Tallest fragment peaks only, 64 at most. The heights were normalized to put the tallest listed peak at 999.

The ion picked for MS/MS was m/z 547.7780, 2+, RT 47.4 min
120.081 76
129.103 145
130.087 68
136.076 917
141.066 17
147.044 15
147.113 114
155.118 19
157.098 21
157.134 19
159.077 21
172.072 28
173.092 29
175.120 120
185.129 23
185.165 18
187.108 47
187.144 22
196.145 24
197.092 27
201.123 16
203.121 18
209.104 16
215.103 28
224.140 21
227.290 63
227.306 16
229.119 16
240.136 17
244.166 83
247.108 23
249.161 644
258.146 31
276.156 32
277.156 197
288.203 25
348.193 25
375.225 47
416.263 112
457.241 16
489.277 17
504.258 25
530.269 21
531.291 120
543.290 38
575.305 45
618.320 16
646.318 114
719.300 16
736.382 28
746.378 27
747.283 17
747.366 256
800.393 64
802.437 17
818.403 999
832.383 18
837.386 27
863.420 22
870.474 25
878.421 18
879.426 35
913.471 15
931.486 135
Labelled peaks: 175.12 y1, 288.20 y2, 416.26 y3, 531.29 y4, 646.32 y5, 747.37 y6, 818.40 y7, 931.49 y8, 277.16 b2, 348.19 b3, 800.39 y7-H2O, 913.47 y8-H2O, 457.24 y8-H2O^2, 249.16 a2, 157.13 internal-LA-CO, 173.09 internal-AT, 185.13 internal-LA, 136.08 immonium Y
Peptide call: YLATDDQIR
Assignment confidence: high
Mods: none
Elemental formula: C47H75N13O17
Calculated monoisotopic mass: 1093.5404 Da
Precursor error: +1.0 ppm
Explained intensity: 72%
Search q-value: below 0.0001
Neutral mass: 1093.541 Da

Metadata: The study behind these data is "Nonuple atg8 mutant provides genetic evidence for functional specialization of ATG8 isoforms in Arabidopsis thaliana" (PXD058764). Material from Arabidopsis thaliana was analysed. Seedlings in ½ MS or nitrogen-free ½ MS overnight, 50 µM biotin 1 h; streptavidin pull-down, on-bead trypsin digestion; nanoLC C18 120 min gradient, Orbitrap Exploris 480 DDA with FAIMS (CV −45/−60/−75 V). The sample: strain: Col-0; material: seedlings, 7-day-old; extract: streptavidin pull-down of biotinylated proteins, on-bead trypsin digest. Digestion protease: trypsin. Spectra from Orbitrap Exploris 480, fragmentation method HCD.